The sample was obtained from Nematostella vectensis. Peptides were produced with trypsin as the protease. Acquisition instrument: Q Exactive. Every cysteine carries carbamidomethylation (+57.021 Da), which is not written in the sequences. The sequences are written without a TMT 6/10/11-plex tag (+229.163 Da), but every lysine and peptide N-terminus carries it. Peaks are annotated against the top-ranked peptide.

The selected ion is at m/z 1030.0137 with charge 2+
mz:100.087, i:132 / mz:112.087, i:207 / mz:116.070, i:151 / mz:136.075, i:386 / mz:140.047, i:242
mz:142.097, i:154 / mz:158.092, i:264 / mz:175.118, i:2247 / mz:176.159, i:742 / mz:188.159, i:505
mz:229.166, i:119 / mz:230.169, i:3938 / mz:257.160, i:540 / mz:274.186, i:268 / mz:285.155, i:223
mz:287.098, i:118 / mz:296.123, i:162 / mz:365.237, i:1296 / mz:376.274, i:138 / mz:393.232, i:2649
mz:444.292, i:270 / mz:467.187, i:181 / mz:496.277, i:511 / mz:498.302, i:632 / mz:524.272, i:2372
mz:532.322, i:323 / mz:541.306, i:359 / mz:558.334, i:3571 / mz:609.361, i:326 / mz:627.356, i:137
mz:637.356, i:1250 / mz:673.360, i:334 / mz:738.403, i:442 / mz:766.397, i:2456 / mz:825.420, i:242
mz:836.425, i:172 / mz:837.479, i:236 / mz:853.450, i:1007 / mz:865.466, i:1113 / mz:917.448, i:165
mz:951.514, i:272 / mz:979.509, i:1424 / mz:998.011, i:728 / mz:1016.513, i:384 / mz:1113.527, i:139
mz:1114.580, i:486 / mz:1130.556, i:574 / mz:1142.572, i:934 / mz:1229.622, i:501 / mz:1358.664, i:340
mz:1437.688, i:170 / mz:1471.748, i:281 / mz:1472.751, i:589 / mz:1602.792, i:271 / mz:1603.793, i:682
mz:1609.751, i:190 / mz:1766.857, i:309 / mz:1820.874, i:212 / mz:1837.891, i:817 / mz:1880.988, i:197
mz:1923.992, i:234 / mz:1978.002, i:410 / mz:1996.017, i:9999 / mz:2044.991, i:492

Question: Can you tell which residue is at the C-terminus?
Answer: R, arginine.

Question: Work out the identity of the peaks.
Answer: 175.118 [y1], 274.186 [y2], 444.292 [y4], 558.334 [y5], 673.360 [y6], 917.448 [y8], 393.232 [b1], 524.272 [b2], 637.356 [b3], 766.397 [b4], 865.466 [b5], 979.509 [b6], 1142.572 [b7], 158.092 [y1-NH3], 257.160 [y2-NH3], 541.306 [y5-NH3], 853.450 [y8-CH4SO], 1016.513 [y9-CH4SO], 1130.556 [y10-CH4SO], 1229.622 [y11-CH4SO], 1358.664 [y12-CH4SO], 1471.748 [y13-CH4SO], 1602.792 [y14-CH4SO], 1437.688 [b10-CH4SO], 365.237 [a1], 496.277 [a2], 609.361 [a3], 738.403 [a4], 951.514 [a6], 1114.580 [a7], 998.011 [prec-CH4SO++], 285.155 [internal-NGI], 287.098 [internal-DNG], 112.087 [immonium R-NH3], 136.075 [immonium Y], 230.169 [cleaved tag]

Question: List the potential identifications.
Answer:
* YMLEVNYPM(ox)DNGIVR [99%]